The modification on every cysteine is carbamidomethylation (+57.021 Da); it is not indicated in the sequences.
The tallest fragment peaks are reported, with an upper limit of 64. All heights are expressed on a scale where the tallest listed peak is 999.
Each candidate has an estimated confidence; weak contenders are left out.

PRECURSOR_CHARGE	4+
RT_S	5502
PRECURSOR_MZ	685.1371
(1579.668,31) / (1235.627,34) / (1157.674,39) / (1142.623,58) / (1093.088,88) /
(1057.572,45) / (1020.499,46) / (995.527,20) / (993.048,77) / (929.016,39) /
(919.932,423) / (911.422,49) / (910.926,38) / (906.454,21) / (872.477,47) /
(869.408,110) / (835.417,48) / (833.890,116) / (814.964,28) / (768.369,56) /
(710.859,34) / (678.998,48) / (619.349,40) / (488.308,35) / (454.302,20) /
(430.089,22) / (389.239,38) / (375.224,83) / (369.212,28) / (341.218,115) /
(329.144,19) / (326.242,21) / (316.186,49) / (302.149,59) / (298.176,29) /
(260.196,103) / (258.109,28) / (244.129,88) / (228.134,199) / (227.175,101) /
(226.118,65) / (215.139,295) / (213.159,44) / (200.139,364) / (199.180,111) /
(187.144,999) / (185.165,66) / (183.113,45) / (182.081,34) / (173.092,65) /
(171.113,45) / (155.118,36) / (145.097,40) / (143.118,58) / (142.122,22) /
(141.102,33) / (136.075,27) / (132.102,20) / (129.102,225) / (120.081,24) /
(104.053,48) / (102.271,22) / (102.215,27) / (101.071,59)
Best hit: NIIIVAEGAIDTQNKPITSEKIKEL [high]
Monoisotopic mass: 2736.5273 Da | Backbone bonds with an ion: 12 of 24 | Taxon: Homo sapiens | Measured neutral mass: 2736.519 Da | Residues the ladder does not order: N1-I2, G8-A9, T12-K15, P16-I22, K23-E24
Annotation: Q immonium at 101.071, y1 at 132.102, a2 at 200.139, b2 at 228.134, int AEG at 258.109, int IIV at 326.242, int AEGA at 329.144, b3 at 341.218, y3 at 389.239, b4 at 454.302, y14^2 at 814.964, y15^2 at 872.477, y16^2 at 929.016, y18^2 at 993.048, y19^2 at 1057.572, y20^2 at 1093.088, y21^2 at 1142.623, y10 at 1157.674

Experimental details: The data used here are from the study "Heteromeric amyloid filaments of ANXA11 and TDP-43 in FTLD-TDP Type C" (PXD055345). Sample: Homo sapiens. Conditions of this sample: material: prefrontal cortex, sarkosyl-insoluble filament extract; clinical group: FTLD-TDP type C; extract: sarkosyl-insoluble, chymotrypsin digest; fraction: 4. Proteins were proteolysed with chymotrypsin. Instrument: Q Exactive Plus (fragmentation by HCD).